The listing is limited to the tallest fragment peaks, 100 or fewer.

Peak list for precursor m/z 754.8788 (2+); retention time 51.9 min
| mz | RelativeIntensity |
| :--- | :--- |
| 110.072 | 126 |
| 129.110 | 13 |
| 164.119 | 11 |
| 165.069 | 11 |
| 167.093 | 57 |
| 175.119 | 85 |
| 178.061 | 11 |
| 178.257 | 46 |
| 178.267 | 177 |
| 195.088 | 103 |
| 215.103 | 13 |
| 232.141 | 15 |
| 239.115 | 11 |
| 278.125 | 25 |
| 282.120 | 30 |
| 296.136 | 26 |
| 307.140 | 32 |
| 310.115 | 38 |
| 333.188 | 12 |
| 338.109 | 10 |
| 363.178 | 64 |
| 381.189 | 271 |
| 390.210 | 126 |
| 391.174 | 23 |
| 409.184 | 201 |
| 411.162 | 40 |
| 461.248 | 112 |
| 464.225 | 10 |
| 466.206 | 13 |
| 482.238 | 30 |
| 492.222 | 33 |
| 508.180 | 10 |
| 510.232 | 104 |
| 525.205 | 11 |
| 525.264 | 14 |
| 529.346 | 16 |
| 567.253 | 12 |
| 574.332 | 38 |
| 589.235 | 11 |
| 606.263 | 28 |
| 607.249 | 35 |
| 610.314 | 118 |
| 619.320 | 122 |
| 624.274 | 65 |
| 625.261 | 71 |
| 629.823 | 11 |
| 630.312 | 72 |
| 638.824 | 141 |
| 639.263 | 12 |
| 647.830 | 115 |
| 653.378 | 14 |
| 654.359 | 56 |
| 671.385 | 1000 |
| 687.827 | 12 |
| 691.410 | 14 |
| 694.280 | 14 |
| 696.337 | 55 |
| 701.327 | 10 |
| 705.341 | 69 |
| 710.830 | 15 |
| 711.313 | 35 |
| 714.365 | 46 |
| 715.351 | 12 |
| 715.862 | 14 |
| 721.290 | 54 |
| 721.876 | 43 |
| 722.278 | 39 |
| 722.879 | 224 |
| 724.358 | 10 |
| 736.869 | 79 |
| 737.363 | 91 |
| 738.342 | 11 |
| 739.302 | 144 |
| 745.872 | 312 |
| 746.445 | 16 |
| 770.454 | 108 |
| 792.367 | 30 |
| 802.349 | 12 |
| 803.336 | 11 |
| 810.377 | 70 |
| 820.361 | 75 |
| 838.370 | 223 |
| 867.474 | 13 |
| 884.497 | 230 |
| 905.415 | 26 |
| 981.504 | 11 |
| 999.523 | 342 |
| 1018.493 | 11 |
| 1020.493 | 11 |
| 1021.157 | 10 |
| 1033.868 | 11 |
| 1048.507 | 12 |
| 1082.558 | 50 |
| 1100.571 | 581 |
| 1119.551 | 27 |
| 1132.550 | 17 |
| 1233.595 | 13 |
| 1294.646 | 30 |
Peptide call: VDGHTDNVPLAGTGR [confident]
PTMs: none | Chemical formula: C62H101N21O23 | Precursor mass error: +3.4 ppm | Bond coverage: 14 of 14 | Observed mass: 1507.743 Da
Annotation: y1 = 175.119 | y2 = 232.141 | y3 = 333.188 | y4 = 390.210 | y5 = 461.248 | y6 = 574.332 | y7 = 671.385 | y8 = 770.454 | y9 = 884.497 | y10 = 999.523 | y11 = 1100.571 | y12++ = 619.320 | y13 = 1294.646 | y13++ = 647.830 | y14++ = 705.341 | b2 = 215.103 | b4 = 409.184 | b5 = 510.232 | b6 = 625.261 | b7 = 739.302 | b8 = 838.370 | b10 = 1048.507 | b11 = 1119.551 | y7-H2O = 653.378 | y7-NH3 = 654.359 | y9-NH3 = 867.474 | y10-H2O = 981.504 | y11-H2O = 1082.558 | y12-H2O++ = 610.314 | y13-H2O++ = 638.824 | y14-H2O++ = 696.337 | b4-H2O = 391.174 | b5-H2O = 492.222 | b6-H2O = 607.249 | b7-H2O = 721.290 | b7-NH3 = 722.278 | b8-H2O = 820.361 | b13-H2O++ = 630.312 | a4 = 381.189 | a5 = 482.238 | a8 = 810.377 | p-H2O++ = 745.872 | internal GH-CO = 167.093 | internal GH = 195.088 | internal HT = 239.115 | internal GHT-H2O = 278.125 | internal GHT = 296.136 | internal DGH = 310.115 | internal DGHT = 411.162 | imm(H) = 110.072

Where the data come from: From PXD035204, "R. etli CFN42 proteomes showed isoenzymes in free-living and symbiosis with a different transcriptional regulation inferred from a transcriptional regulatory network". The sample was obtained from Rhizobium etli CFN 42. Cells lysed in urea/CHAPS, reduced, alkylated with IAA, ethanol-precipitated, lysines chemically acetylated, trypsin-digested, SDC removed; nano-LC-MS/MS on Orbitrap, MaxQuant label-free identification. The sample: strain: CFN42; material: free-living cells; setting: free-living culture; time: 6 h growth; medium: minimal medium with ammonium chloride and succinate. Enzyme: trypsin. Fragmentation by HCD; spectra measured on LTQ.